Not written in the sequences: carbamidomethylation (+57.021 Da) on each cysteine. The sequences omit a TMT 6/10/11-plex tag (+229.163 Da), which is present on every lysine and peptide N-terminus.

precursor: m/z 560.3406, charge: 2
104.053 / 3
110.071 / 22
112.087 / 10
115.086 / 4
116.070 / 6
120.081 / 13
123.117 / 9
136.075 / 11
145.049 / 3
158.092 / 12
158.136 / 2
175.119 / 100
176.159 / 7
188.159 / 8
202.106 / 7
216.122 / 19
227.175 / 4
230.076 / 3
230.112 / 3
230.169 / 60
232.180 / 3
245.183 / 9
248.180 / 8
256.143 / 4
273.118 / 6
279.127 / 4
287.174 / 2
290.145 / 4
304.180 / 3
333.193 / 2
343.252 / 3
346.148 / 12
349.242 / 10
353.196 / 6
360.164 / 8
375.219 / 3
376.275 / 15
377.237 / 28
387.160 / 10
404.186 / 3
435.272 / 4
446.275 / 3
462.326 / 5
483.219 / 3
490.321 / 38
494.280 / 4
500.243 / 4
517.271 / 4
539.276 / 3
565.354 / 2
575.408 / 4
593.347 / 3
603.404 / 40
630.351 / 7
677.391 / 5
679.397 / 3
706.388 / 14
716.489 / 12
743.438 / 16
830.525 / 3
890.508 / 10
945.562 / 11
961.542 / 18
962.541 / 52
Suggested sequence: FIIINDR, almost certain, 99%
Mods: only the fixed ones; Formula: C49[13C]4H87N12[15N]O13; Bonds covered: 6 of 6; From protein: DNA methyltransferase 1-associated protein 1 (NEMVEDRAFT_v1g162604, A7RTT5); Position in protein: 170-176; Protein's organism: Nematostella vectensis; Residues whose order the peaks leave open: none
Peak assignments: 112.087: imm. R-NH3, 120.081: imm. F, 158.092: y1-NH3, 175.119: y1, 227.175: II internal, 230.076: ND internal, 230.169: whole tag, 273.118: y2-NH3, 290.145: y2, 349.242: a1, 377.237: b1, 387.160: y3-NH3, 404.186: y3, 462.326: a2, 490.321: b2, 500.243: y4-NH3, 517.271: y4, 575.408: a3, 603.404: b3, 630.351: y5, 716.489: b4, 743.438: y6, 830.525: b5, 945.562: b6

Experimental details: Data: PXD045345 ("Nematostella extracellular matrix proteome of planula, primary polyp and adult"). The sample analysed here came from Nematostella vectensis. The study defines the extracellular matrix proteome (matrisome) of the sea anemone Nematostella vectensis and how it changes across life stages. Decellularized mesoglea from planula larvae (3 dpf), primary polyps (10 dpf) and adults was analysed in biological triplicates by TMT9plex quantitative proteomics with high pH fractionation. Conditions of this sample: material: decellularized mesoglea (extracellular matrix). Cleavage enzyme: trypsin. The instrument was Q Exactive.